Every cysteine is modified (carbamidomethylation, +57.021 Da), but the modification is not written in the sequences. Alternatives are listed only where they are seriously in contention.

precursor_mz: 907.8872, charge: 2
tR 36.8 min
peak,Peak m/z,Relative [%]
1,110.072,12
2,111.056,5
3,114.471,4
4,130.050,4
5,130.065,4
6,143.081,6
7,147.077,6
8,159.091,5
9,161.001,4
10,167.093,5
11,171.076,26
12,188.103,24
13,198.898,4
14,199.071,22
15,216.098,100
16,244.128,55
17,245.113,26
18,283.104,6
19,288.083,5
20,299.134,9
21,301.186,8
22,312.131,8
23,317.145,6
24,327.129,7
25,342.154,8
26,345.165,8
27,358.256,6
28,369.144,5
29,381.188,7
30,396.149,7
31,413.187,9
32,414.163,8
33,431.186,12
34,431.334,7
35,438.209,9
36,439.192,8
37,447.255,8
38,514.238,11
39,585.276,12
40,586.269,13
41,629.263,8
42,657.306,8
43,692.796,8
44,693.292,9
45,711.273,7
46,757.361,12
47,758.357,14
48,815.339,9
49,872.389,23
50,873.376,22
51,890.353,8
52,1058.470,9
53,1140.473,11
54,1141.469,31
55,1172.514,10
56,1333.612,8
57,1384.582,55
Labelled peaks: y1 +Q = 147.077; y2 +P = 244.128; y3 +H = 381.188; y4 +G = 438.209; y5 +F = 585.276; y7 +TA = 757.361; y8 +D = 872.389; y9 +W = 1058.470; y10 +N = 1172.514; y12 +PN(deam) = 1384.582; y12^2 = 692.796; b2 +NT = 216.098; b4 +NT = 431.186; y1-17 = 130.050; b2-17 = 199.071; b3-18 = 312.131; b4-17 = 414.163; b10-18 = 1141.469; a2 = 188.103; TNT-18 internal = 299.134; TNT internal = 317.145; PN(deam)N internal = 327.129; FGH internal = 342.154; immonium H = 110.072; immonium W = 159.091; y12^2 isotope = 693.292
Plausible peptides:
  NTNTPN(deam)NWDTAFGHPQ	0.95
  NTNTPNN(deam)WDTAFGHPQ	0.05
Modified residues: deamidation on N6; Chemical formula: C78H107N23O28; Monoisotopic mass: 1813.7656 Da; Precursor error: -3.2 ppm; Explained intensity: 63%; From protein: Sorting nexin-9 (SNX9, Q9Y5X1); Residues: 137-152; Species: Homo sapiens; Precursor neutral mass: 1813.760 Da

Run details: Sampled organism(s): Homo sapiens. Fragmentation | HCD.